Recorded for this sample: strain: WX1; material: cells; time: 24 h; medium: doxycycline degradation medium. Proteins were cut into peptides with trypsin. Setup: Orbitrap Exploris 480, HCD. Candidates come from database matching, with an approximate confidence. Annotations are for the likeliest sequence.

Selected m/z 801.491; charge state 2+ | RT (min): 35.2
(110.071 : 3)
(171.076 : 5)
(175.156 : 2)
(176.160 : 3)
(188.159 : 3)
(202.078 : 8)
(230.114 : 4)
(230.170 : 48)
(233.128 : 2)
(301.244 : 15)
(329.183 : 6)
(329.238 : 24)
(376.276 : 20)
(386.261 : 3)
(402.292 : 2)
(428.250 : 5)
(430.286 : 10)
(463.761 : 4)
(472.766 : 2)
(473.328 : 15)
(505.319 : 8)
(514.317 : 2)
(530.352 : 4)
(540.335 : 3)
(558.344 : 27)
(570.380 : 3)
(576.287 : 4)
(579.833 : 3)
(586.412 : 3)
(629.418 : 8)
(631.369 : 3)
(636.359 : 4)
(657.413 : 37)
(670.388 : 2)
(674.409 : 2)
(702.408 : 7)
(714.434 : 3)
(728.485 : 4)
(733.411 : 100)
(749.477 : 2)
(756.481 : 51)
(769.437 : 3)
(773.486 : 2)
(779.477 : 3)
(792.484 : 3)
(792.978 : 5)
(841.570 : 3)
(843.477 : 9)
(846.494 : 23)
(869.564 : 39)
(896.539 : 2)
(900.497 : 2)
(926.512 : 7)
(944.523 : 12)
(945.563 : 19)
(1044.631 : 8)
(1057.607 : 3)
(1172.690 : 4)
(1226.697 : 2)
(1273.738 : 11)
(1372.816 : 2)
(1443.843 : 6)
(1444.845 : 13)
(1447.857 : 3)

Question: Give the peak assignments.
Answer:
m/z 376.28: y1 +K[TMT6plex]
m/z 505.32: y2 +E
m/z 636.36: y3 +M
m/z 733.41: y4 +P
m/z 846.49: y5 +I
m/z 945.56: y6 +V
m/z 1044.63: y7 +V
m/z 1172.69: y8 +Q
m/z 1273.74: y9 +T
m/z 329.24: b1 +[TMT6plex]-V
m/z 430.29: b2 +T
m/z 558.34: b3 +Q
m/z 657.41: b4 +V
m/z 756.48: b5 +V
m/z 869.56: b6 +I
m/z 1226.70: b9 +PME
m/z 540.34: b3-18
m/z 301.24: a1
m/z 402.29: a2
m/z 530.35: a3
m/z 629.42: a4
m/z 728.49: a5
m/z 841.57: a6
m/z 792.48: p-18^2
m/z 792.98: p-17^2
m/z 230.11: TQ internal
m/z 329.18: TQV internal
m/z 428.25: TQVV internal
m/z 230.17: tag ion

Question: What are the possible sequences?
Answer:
- [TMT6plex]-VTQVVIPMEK[TMT6plex] (confidence 99%)

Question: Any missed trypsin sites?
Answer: Count: 0.

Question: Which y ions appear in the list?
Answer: y1, y2, y3, y4, y5, y6, y7, y8 and y9.

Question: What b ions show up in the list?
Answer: b1, b2, b3, b4, b5, b6 and b9.